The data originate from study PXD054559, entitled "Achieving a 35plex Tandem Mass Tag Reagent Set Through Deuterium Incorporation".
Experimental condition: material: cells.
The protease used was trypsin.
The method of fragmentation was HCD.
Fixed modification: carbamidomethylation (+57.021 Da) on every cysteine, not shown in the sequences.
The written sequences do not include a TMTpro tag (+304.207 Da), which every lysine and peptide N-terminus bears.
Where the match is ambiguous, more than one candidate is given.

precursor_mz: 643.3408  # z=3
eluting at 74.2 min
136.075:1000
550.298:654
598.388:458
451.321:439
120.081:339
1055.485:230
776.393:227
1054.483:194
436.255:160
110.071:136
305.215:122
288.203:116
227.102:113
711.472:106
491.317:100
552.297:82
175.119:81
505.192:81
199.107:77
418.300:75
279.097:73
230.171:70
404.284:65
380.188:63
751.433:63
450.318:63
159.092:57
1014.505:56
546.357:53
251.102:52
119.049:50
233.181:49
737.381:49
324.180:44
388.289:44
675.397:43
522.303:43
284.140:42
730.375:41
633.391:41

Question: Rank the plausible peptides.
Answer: MNPEYDYLFK 0.99

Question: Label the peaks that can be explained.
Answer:
Imm-Y	136.075
b2	550.298
y2	598.388
y1	451.321
Imm-F	120.081
b6 isotope	1055.485
b4	776.393
b6	1054.483
b1	436.255
whole tag	305.215
internal-PE	227.102
y3	711.472
internal-PEYD	505.192
internal-PE-CO	199.107
internal-YD	279.097
internal-YD-CO	251.102
a2	522.303

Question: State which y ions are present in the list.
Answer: y1, y2 and y3.

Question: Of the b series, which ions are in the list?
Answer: b1, b2, b4 and b6.